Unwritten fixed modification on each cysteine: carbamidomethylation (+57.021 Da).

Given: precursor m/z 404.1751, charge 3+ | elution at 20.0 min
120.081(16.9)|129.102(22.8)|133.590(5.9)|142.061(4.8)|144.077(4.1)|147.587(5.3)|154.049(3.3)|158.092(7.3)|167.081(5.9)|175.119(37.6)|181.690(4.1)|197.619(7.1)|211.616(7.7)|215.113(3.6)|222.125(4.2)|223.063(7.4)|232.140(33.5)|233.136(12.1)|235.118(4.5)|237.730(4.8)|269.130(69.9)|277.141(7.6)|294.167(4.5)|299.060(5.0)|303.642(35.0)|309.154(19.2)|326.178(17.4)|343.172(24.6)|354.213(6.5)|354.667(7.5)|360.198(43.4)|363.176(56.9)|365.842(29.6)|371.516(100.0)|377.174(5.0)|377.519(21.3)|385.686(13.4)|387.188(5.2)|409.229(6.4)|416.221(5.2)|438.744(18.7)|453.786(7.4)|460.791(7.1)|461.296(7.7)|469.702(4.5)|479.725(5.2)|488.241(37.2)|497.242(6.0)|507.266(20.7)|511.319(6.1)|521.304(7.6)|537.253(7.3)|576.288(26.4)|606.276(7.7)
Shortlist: {"HRQDS(+79.97)FQGR": "confident, 99%"}
PTMs: phosphorylation on S5
Theoretical neutral mass: 1209.5040 Da
Precursor error: -0.5 ppm
Bond coverage: 7 of 8
Interpreted peaks:
m/z 371.516: prec-98(3+)
m/z 269.130: b4(2+)
m/z 360.198: y3
m/z 175.119: y1
m/z 488.241: y8-98(2+)
m/z 303.642: b5-98(2+)
m/z 232.140: y2
m/z 576.288: y5-98
m/z 343.172: y3-17
m/z 507.266: y4
m/z 120.081: imm F
m/z 606.276: b5-98
m/z 211.616: b3(2+)
m/z 277.141: b2-17
m/z 537.253: b4
m/z 158.092: y1-17
m/z 147.587: b2(2+)
m/z 377.174: b6-98(2+)
m/z 294.167: b2
m/z 215.113: y2-17

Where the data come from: Biological source: Homo sapiens. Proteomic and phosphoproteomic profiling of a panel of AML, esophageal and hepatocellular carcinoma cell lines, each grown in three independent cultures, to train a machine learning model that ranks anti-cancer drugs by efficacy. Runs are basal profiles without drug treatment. Conditions of this sample: material: cancer cell line. The digest was prepared with trypsin. These spectra were measured on Q Exactive Plus.